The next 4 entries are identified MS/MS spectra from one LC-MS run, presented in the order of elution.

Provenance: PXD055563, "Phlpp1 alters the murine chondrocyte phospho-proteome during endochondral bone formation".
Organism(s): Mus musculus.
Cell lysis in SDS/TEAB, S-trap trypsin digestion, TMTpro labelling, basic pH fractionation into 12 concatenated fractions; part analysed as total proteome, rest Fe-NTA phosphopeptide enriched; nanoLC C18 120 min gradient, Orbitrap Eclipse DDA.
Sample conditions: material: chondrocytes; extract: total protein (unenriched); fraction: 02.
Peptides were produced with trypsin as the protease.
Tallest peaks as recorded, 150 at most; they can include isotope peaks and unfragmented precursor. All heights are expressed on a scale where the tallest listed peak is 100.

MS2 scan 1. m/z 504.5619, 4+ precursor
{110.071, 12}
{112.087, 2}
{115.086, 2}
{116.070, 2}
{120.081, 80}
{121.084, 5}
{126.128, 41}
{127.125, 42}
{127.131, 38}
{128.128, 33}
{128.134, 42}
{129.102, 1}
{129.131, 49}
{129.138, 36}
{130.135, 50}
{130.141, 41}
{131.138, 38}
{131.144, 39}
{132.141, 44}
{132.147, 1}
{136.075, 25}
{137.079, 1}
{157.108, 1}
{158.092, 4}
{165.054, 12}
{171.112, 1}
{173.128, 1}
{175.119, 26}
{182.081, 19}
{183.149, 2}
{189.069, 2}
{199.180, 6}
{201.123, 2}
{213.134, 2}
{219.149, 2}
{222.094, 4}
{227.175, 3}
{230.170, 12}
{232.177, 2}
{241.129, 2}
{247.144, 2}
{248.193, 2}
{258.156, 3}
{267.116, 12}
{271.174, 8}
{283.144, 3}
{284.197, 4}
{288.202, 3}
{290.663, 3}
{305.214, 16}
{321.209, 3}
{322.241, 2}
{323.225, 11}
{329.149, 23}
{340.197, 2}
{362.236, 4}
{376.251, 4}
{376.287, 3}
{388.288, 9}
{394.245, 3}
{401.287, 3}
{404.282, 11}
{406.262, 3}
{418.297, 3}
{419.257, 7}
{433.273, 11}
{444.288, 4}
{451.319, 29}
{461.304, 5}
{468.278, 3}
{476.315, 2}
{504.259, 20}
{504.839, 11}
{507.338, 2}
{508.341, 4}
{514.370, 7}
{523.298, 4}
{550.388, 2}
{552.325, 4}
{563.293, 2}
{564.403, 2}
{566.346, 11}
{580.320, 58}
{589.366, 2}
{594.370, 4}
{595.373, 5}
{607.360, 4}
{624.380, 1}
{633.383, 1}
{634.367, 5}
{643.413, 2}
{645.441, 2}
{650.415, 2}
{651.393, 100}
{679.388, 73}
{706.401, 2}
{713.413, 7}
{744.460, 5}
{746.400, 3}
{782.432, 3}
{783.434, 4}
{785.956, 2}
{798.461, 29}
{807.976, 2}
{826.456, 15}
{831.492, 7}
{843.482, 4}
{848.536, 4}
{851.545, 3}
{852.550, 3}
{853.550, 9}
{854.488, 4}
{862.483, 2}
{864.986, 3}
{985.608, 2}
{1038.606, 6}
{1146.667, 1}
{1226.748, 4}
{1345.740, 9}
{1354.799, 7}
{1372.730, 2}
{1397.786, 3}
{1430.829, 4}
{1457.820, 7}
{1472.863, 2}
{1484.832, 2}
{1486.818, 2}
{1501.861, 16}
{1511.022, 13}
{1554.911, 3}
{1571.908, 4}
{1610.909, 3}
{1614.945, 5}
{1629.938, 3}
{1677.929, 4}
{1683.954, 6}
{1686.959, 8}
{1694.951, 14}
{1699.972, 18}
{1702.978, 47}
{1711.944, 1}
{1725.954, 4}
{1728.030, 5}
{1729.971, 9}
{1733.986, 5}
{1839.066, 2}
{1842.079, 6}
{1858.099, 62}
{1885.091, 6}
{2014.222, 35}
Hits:
#1 (+304.21)-RYQK(+304.21)STELLIR: 90%
Mods: a TMTpro tag on the N-terminus and a TMTpro tag on K4
Molecular formula: C78[13C]14H157N21[15N]4O24
Calculated mass: 2014.2184 Da
Precursor mass error: +0.0 ppm
Residues the ladder does not order: Q3-K4
Fragment matches:
tag reporter: 130.135
tag reporter: 129.131
tag reporter: 132.141
tag reporter: 127.125
tag reporter: 128.134
tag reporter: 130.141
tag reporter: 126.128
tag reporter: 131.144
tag reporter: 131.138
tag reporter: 127.131
tag reporter: 129.138
tag reporter: 128.128
y1: 175.119
immonium Y: 136.075
b7: 1501.861
tag ion: 305.214
y2-NH3: 271.174
y7: 831.492
b6-H2O: 1354.799
y4: 514.370
y6: 744.460
b8: 1614.945
b9: 1728.030
y1-NH3: 158.092
y2: 288.202
y10: 1554.911
y3: 401.287
y5: 643.413
b8²⁺: 807.976
b7-NH3: 1484.832
immonium R-NH3: 112.087
immonium Y M+1: 137.079
y1-H2O: 157.108
b2: 624.380
tag reporter: 132.147

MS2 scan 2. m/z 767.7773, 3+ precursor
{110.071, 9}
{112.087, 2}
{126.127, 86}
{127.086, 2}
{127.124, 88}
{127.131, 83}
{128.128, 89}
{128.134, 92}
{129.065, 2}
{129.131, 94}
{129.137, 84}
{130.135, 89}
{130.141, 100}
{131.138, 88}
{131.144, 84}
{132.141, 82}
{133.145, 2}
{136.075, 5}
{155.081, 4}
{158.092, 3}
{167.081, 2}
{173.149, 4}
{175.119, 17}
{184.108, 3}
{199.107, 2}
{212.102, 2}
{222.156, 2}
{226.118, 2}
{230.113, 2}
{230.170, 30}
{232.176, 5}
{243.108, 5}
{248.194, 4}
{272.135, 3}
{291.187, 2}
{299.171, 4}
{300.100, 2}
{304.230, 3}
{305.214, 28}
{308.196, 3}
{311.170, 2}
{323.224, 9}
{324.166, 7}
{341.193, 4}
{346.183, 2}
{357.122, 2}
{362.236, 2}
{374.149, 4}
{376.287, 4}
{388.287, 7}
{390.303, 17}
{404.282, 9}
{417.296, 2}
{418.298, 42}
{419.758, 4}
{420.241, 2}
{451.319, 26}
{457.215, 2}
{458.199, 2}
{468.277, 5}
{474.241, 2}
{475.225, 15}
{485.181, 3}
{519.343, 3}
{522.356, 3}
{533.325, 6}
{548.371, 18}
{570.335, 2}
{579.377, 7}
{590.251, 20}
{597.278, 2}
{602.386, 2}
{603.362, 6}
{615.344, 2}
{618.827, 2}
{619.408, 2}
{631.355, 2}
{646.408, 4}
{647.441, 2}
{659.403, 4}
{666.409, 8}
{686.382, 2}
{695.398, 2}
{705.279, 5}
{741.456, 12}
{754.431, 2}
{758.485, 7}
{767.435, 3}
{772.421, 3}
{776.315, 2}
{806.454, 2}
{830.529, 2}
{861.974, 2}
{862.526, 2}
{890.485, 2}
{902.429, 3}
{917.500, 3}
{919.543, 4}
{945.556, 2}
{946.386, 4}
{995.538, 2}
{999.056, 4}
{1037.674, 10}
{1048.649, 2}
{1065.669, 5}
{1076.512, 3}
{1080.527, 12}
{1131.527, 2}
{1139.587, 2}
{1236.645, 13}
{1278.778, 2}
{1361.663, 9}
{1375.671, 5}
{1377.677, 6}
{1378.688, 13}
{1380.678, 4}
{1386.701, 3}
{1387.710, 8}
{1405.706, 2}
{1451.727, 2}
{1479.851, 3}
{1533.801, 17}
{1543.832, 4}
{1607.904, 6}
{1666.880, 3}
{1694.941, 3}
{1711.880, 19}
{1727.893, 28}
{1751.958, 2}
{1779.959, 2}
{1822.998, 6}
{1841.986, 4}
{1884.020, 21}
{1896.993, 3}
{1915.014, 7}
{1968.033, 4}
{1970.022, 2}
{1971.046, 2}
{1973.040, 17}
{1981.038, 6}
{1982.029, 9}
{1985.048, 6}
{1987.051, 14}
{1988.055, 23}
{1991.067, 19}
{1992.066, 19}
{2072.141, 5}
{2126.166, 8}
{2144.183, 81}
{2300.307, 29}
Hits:
#1 (+304.21)-LPSRPPLPGSGGSQSGAK(+304.21): 90%
Mods: a TMTpro tag on the N-terminus and a TMTpro tag on K18
Molecular formula: C88[13C]14H171N25[15N]4O30
Calculated mass: 2300.3098 Da
Precursor mass error: +0.1 ppm
Residues the ladder does not order: P2-S3, P5-L7, G9-S10, G11-S13
Fragment matches:
tag reporter: 130.141
tag reporter: 129.131
tag reporter: 128.134
tag reporter: 128.128
tag reporter: 130.135
tag reporter: 131.138
tag reporter: 127.124
tag reporter: 126.127
tag reporter: 131.144
tag reporter: 129.137
tag reporter: 127.131
tag reporter: 132.141
b1: 418.298
tag ion: 305.214
y1: 451.319
y17: 1884.020
a1: 390.303
y11: 1236.645
b4-NH3: 741.456
a7: 1037.674
y4: 666.409
b4: 758.485
y3: 579.377
b7: 1065.669
y14: 1543.832
internal PSR: 341.193
b5-NH3²⁺: 419.758
y14²⁺: 772.421
internal PPL: 308.196
y2: 522.356
b15²⁺: 861.974
y11²⁺: 618.827
y10: 1139.587
b16²⁺: 890.485
a16: 1751.958
b7-NH3: 1048.649
tag reporter: 133.145
y8: 995.538
b13²⁺: 754.431
b16: 1779.959
immonium R-NH3: 112.087
b3: 602.386

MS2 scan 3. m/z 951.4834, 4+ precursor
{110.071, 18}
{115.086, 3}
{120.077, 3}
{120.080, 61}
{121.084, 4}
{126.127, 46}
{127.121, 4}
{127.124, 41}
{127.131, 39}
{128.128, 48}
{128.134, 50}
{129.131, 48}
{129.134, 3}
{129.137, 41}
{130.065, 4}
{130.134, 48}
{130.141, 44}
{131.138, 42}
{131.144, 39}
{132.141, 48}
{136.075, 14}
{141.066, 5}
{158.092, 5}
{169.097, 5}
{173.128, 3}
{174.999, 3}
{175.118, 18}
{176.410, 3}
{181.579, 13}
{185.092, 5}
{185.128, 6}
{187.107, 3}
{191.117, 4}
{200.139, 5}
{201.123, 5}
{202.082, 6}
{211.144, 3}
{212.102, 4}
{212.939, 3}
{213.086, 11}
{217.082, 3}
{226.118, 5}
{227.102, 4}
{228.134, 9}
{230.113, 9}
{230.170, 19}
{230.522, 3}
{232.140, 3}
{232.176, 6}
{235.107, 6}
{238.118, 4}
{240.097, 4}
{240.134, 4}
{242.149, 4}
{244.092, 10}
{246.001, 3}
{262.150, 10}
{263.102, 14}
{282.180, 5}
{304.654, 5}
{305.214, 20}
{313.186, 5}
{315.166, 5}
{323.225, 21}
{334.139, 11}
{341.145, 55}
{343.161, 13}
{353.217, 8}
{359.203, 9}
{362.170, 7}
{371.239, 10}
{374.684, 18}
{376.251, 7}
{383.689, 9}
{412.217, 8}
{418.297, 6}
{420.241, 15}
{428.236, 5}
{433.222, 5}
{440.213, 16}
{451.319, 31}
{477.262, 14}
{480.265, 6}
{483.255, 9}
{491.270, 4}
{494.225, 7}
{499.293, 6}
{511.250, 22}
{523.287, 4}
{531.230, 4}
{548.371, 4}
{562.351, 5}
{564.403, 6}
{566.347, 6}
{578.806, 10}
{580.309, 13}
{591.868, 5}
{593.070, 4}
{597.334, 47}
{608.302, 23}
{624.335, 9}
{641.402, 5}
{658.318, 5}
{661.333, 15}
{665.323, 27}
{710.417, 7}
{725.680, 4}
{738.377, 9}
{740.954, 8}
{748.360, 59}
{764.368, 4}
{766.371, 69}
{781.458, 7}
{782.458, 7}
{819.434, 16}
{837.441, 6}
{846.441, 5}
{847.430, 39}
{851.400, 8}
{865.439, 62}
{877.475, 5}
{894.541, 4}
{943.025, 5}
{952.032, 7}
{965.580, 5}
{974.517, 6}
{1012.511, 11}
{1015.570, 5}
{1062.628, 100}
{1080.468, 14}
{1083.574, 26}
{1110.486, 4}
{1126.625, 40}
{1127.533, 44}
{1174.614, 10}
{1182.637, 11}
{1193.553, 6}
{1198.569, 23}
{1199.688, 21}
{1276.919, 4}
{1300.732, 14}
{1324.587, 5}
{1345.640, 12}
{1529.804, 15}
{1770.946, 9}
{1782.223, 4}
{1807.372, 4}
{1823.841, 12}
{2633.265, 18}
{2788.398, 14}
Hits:
#1 (+304.21)-DGMGTVFDAFPDQVAIQLNDTHPALAIPELM(+15.99)R: 90%
Mods: a TMTpro tag on the N-terminus and oxidation on M31
Molecular formula: C162[13C]7H265N41[15N]2O52S2
Calculated mass: 3801.9031 Da
Precursor mass error: +0.4 ppm
Residues the ladder does not order: P11-A15, I16-H22, P23-I27, P28-M31
Fragment matches:
y10-CH4SO: 1062.628
b5: 766.371
b6: 865.439
immonium F: 120.080
b5-H2O: 748.360
internal PDQ: 341.145
tag reporter: 128.134
tag reporter: 130.134
tag reporter: 128.128
tag reporter: 132.141
tag reporter: 129.131
y5-CH4SO: 597.334
tag reporter: 126.127
b8: 1127.533
tag reporter: 130.141
tag reporter: 131.138
tag reporter: 129.137
tag reporter: 127.124
y10: 1126.625
b6-H2O: 847.430
tag reporter: 127.131
tag reporter: 131.144
b4: 665.323
b9: 1198.569
b3: 608.302
internal PDQVA: 511.250
y11-CH4SO: 1199.688
tag ion: 305.214
immonium H: 110.071
y1: 175.118
internal PDQV: 440.213
y5: 661.333
b1: 420.241
y14-CH4SO: 1529.804
y12-CH4SO: 1300.732
b2: 477.262
internal DQV: 343.161
a3: 580.309
b10: 1345.640
internal FDA: 334.139
b7: 1012.511
y3-CH4SO: 371.239
y16-CH4SO: 1770.946
internal PDQVAI: 624.335
a5: 738.377
internal PALA: 353.217
y7-CH4SO: 781.458
y6-CH4SO: 710.417
internal VFD: 362.170
a6: 837.441
y17²⁺: 974.517
y1-NH3: 158.092
y9-CH4SO: 965.580
internal AIQ: 313.186
internal PAL: 282.180
y8-CH4SO: 894.541
immonium F M+1: 121.084
tag reporter: 127.121
tag reporter: 129.134

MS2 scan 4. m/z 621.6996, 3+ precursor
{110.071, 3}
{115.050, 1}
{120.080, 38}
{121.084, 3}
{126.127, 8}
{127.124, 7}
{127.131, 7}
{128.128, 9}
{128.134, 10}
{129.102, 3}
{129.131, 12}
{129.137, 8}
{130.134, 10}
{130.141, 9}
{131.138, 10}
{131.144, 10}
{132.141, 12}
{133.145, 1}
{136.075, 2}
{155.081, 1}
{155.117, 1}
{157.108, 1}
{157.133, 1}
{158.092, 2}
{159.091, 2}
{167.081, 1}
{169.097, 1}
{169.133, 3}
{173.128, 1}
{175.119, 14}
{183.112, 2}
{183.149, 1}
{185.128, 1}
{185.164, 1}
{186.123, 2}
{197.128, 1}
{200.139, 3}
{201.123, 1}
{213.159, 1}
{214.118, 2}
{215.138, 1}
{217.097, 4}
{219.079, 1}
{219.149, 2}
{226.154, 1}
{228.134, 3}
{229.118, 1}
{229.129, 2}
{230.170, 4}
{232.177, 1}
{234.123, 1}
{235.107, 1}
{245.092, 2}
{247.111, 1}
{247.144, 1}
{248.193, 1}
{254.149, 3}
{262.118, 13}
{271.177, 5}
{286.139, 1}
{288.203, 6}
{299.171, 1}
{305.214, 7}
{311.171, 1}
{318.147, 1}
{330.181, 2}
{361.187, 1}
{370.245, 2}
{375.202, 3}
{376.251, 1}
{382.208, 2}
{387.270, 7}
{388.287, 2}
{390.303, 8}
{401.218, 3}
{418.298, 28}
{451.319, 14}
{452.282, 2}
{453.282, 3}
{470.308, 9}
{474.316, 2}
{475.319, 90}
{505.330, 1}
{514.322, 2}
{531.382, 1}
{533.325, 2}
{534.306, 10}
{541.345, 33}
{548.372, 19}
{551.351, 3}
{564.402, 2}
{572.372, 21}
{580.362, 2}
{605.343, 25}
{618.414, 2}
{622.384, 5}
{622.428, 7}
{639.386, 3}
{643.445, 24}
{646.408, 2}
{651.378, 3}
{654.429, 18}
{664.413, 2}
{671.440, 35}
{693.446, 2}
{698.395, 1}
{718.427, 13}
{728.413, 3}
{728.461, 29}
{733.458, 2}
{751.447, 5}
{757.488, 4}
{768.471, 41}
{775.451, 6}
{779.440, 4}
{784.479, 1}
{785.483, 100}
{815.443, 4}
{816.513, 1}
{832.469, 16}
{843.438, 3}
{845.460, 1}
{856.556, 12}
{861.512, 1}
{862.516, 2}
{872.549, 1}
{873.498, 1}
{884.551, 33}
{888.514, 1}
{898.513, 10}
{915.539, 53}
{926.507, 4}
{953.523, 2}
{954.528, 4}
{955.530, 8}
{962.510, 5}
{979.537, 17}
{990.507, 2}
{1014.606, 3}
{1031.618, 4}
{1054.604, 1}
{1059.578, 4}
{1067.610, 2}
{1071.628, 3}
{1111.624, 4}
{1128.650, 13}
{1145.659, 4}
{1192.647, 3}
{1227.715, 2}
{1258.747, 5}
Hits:
#1 (+304.21)-LGPVGGVFNLAM(+15.99)VLR: 99%
Mods: a TMTpro tag on the N-terminus and oxidation on M12
Molecular formula: C79[13C]7H144N20[15N]2O21S
Calculated mass: 1862.0773 Da
Precursor mass error: -0.2 ppm
Residues the ladder does not order: none
Fragment matches:
b6: 785.483
b2: 475.319
y8-CH4SO: 915.539
y7-CH4SO: 768.471
immonium F: 120.080
b4: 671.440
y5-CH4SO: 541.345
b7: 884.551
b5: 728.461
b1: 418.298
y5: 605.343
a4: 643.445
b3: 572.372
y6-CH4SO: 654.429
y8: 979.537
y7: 832.469
y1: 175.119
y11-CH4SO: 1128.650
y6: 718.427
internal FN: 262.118
tag reporter: 129.131
tag reporter: 132.141
a7: 856.556
tag reporter: 130.134
tag reporter: 131.138
tag reporter: 131.144
y4: 534.306
tag reporter: 128.134
y4-CH4SO: 470.308
tag reporter: 128.128
tag reporter: 130.141
tag reporter: 129.137
tag reporter: 126.127
a1: 390.303
tag reporter: 127.131
tag reporter: 127.124
tag ion: 305.214
y3: 387.270
y2: 288.203
b10: 1258.747
y8-NH3: 962.510
y2-NH3: 271.177
b8: 1031.618
a6: 757.488
y7-NH3: 815.443
b9: 1145.659
y10-CH4SO: 1071.628
immonium F M+1: 121.084
internal FNL: 375.202
y9-CH4SO: 1014.606
internal NL-CO: 200.139
y11: 1192.647
internal GPV: 254.149
internal NL: 228.134
internal PV-CO: 169.133
internal VF-CO: 219.149
y12-CH4SO: 1227.715
internal VGG: 214.118
y3-NH3: 370.245
y1-NH3: 158.092
internal FN-CO: 234.123
internal AM(+15.99): 219.079
internal NLA: 299.171
internal GPVG: 311.171
internal LA: 185.128
internal VFN: 361.187
tag reporter: 133.145
internal LA-CO: 157.133
internal VF: 247.144
internal AM(+15.99)V: 318.147
internal GG: 115.050
internal VL: 213.159
internal M(+15.99)V: 247.111
internal PV: 197.128
y1-H2O: 157.108
internal VL-CO: 185.164
internal GP: 155.081